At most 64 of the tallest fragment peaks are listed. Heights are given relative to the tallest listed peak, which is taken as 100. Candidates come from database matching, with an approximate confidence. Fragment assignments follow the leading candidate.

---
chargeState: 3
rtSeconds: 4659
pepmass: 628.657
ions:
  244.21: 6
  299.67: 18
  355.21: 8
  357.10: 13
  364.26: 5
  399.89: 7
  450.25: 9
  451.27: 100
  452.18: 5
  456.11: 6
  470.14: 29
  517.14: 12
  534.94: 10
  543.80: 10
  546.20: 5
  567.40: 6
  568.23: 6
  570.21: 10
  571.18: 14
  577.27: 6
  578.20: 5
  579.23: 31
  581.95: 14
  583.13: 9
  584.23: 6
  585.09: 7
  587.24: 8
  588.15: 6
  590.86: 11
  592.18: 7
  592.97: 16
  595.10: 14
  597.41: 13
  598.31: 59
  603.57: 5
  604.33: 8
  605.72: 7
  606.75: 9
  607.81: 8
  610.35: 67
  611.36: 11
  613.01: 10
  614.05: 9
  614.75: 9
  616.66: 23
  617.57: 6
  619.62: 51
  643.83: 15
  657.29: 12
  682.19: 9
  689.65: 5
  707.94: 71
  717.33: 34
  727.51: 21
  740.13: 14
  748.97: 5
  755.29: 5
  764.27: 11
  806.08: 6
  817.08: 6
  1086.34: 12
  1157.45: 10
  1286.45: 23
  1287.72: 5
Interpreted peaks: 451.27 y1 +K[TMTpro], 598.31 y2 +F, 299.67 y2++, 727.51 y3 +E, 364.26 y3++, 592.97 y7++, 657.29 y8++ +E, 707.94 y9++ +T, 764.27 y10++ +L, 357.10 b3 +[Acetyl]-ADQ, 470.14 b4 +L, 571.18 b5 +T, 1157.45 b10, 579.23 b10++, 1286.45 b11 +E, 643.83 b11++, 717.33 b12++ +F, 682.19 b6-H2O, 570.21 b10-H2O++
Proposed sequence: [Acetyl]-ADQLTEEQVTEFK[TMTpro]
Match confidence: confident, 99%
Modified residues: acetylation on the N-terminus and a TMTpro tag on K13 | Chemical formula: C76[13C]7H131N17[15N]2O30 | Calculated monoisotopic mass: 1882.9485 Da | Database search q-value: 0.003 | Protein: Calmodulin-like protein 3 (CALML3, P27482) | Species: Homo sapiens | Observed mass: 1882.949 Da | Residues whose order the peaks leave open: A1-Q3, E7-T10

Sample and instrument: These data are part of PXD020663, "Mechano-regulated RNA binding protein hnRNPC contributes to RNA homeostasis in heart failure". Derived from Homo sapiens. Digestion: trypsin. Note that the data were acquired on Orbitrap Fusion Lumos with CID fragmentation. Fragment masses are of low resolution, good to about 0.5 m/z.